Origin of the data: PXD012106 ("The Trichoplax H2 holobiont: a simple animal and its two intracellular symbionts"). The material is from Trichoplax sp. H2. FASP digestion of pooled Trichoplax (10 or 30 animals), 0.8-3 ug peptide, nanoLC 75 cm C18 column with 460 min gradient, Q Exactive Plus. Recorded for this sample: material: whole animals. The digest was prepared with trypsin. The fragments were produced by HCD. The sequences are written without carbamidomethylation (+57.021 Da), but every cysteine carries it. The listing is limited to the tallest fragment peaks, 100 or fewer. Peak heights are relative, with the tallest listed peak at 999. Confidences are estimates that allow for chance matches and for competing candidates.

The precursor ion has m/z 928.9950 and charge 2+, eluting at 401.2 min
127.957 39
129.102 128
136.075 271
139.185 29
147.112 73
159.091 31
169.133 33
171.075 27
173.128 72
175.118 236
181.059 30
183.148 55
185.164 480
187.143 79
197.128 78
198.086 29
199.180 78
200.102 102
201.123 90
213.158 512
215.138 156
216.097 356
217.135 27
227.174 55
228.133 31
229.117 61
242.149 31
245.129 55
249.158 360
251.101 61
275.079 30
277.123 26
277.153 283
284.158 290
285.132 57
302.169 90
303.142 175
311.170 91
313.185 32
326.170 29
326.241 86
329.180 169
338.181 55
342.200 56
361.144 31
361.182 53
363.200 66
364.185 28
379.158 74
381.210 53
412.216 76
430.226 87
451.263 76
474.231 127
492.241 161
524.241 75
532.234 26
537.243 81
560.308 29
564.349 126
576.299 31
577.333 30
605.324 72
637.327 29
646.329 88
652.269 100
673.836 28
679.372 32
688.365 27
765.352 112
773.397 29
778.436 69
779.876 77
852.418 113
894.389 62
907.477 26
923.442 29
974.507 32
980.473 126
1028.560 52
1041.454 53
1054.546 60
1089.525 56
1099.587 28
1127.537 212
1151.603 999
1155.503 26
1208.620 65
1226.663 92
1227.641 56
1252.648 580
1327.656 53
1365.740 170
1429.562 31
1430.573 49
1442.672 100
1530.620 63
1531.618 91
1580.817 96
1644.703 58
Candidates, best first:
  LYSQITPFEVDILYR	99%
Calculated mass: 1855.9720 Da
Error: +1.9 ppm
Intensity explained: 42%
Cleavages seen: 13 of 14
Order not shown by the fragments: L1-Y2
Assignments:
Imm-Y	136.075
y1	175.118
a2	249.158
b2	277.153
internal-SQI-H2O	311.170
internal-SQI	329.180
y2	338.181
internal-DIL	342.200
b3	364.185
internal-YSQ	379.158
internal-SQIT	430.226
y3	451.263
b4-H2O	474.231
b4	492.241
y4	564.349
y9²⁺	576.299
a5	577.333
b5	605.324
y5	679.372
b6-H2O	688.365
y6	778.436
y7	907.477
y8	1054.546
y9	1151.603
y10	1252.648
y11	1365.740
y13	1580.817